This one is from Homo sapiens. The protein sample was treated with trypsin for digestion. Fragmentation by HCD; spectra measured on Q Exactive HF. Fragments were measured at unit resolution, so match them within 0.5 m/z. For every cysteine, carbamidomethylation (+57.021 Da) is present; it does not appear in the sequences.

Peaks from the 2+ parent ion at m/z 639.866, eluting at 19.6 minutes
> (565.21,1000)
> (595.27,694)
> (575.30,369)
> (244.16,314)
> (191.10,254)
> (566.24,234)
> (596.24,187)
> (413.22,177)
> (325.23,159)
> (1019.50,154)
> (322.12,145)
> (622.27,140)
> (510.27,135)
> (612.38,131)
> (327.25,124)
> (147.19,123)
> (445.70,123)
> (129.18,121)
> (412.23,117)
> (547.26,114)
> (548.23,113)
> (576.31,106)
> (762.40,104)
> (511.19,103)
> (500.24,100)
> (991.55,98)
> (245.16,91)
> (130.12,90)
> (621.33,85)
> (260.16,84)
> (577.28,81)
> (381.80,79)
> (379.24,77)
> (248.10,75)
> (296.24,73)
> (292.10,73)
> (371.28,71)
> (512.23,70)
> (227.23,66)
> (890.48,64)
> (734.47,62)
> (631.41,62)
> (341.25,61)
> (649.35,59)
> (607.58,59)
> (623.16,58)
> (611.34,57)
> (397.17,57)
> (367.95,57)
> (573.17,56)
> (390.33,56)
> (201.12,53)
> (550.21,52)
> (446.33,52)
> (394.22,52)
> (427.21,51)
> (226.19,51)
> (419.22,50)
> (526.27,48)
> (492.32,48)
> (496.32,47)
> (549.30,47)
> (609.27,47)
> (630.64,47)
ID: RLHNQLQELK
Reliability: 99%
Modifications: none; Chemical formula: C55H95N19O16; Matched intensity: 22%; Bond coverage: 5 of 9; Source protein: Kinesin-like protein KIFC1 (KIFC1, Q9BW19); Position in protein: 299-308; Neutral mass: 1277.717 Da; Stretches of unproven order: R1-Q5
Interpreted peaks:
147.19,y1
260.16,y2
649.35,b5
325.23,b5^2
762.40,b6
890.48,b7
445.70,b7^2
1019.50,b8
510.27,b8^2
500.24,y4-NH3
612.38,y5-H2O
390.33,b3-NH3
129.18,a1
379.24,a3
621.33,a5
734.47,a6
991.55,y8-H2O or a8